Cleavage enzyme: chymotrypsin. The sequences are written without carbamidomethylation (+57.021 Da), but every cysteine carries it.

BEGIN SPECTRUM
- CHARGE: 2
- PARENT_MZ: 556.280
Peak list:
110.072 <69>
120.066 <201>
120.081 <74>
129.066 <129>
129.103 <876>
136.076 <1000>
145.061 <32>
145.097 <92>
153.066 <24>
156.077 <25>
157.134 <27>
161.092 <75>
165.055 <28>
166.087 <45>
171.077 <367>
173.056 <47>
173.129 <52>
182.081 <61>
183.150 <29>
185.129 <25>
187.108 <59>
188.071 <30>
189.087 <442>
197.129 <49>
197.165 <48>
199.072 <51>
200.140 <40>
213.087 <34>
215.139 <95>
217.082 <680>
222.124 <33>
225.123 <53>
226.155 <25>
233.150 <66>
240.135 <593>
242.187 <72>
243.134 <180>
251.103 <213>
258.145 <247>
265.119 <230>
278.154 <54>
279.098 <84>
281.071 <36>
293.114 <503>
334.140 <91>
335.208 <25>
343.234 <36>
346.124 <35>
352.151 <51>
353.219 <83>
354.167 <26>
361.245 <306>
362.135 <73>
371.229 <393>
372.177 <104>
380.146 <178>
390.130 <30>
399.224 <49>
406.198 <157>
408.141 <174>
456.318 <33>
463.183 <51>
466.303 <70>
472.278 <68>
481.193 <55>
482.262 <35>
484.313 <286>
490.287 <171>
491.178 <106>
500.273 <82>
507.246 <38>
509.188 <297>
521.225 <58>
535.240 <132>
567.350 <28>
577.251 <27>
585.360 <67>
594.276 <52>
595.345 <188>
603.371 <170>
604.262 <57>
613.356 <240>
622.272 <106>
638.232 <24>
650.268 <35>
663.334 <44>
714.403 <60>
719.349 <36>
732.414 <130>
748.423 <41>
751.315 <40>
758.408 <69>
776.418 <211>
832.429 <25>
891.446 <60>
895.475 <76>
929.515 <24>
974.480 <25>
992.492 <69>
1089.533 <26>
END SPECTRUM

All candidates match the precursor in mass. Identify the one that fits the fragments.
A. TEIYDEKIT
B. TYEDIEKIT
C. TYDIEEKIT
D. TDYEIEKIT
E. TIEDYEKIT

Selected: D, TDYEIEKIT. Matching the b and y ions to the spectrum gives 8 for A, 10 for B, 10 for C, 13 for D and 8 for E.

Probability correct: 99%
Identified fragments: [(120.066, "y1"), (136.076, "Imm-Y"), (189.087, "a2"), (199.072, "b2-H2O"), (215.139, "y2-H2O"), (217.082, "b2"), (233.150, "y2"), (343.234, "y3-H2O"), (352.151, "a3"), (353.219, "IEK-H2O internal"), (354.167, "EIE-H2O internal"), (361.245, "y3"), (362.135, "b3-H2O"), (371.229, "IEK internal"), (372.177, "EIE internal"), (380.146, "b3"), (390.130, "DYE-H2O internal"), (406.198, "YEI internal"), (408.141, "DYE internal"), (472.278, "y4-H2O"), (481.193, "a4"), (484.313, "IEKI internal"), (490.287, "y4"), (491.178, "b4-H2O"), (500.273, "EIEK internal"), (509.188, "b4"), (521.225, "DYEI internal"), (535.240, "YEIE internal"), (585.360, "y5-H2O"), (594.276, "a5"), (603.371, "y5"), (604.262, "b5-H2O"), (622.272, "b5"), (714.403, "y6-H2O"), (732.414, "y6"), (751.315, "b6"), (895.475, "y7"), (974.480, "b8-H2O"), (992.492, "b8")]